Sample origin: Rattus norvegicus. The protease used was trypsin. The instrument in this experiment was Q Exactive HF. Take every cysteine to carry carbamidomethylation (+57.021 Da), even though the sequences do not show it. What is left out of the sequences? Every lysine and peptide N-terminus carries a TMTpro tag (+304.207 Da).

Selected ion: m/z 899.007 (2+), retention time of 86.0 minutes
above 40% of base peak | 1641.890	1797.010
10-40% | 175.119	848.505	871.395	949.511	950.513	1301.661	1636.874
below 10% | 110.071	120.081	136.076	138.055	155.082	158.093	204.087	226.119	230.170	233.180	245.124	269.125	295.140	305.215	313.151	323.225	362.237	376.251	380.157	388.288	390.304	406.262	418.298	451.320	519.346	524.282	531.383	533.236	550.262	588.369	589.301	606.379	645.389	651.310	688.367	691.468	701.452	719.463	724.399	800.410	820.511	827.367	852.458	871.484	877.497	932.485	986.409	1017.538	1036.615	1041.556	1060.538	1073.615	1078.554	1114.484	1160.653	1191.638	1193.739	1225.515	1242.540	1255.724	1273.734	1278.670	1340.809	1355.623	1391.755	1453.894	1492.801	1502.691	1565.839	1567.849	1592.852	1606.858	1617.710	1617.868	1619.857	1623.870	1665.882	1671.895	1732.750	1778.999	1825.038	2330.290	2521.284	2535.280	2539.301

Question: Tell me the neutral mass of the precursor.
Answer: In daltons, 1795.999, from (m/z − 1.00728) × 2.

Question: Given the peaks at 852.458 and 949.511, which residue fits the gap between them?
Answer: It works out to 97.053, which fits proline (P) (residue mass 97.053).

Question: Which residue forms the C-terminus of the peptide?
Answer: That is arginine (R).

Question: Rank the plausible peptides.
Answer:
1. TLSLEPGASLYVSR | 0.99

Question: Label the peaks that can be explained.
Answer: 136.076 [imm(Y)] | 158.093 [y(1)-17] | 175.119 [y(1)] | 226.119 [int PGA] | 245.124 [y(2)-17] | 305.215 [intact tag] | 313.151 [int PGAS] | 406.262 [b(1)] | 519.346 [b(2)] | 524.282 [y(4)] | 588.369 [b(3)-18] | 589.301 [int PGASLY] | 606.379 [b(3)] | 691.468 [a(4)] | 701.452 [b(4)-18] | 719.463 [b(4)] | 724.399 [y(6)] | 820.511 [a(5)] | 848.505 [b(5)] | 852.458 [y(8)] | 932.485 [y(9)-17] | 949.511 [y(9)] | 950.513 [y(9) isotope] | 1060.538 [y(10)-18] | 1073.615 [b(8)] | 1078.554 [y(10)] | 1160.653 [b(9)] | 1191.638 [y(11)] | 1255.724 [b(10)-18] | 1273.734 [b(10)] | 1278.670 [y(12)] | 1391.755 [y(13)] | 1797.010 [precursor]

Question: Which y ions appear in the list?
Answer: y1, y4, y6, y8, y9, y10, y11, y12 and y13.

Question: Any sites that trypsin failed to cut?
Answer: It has none.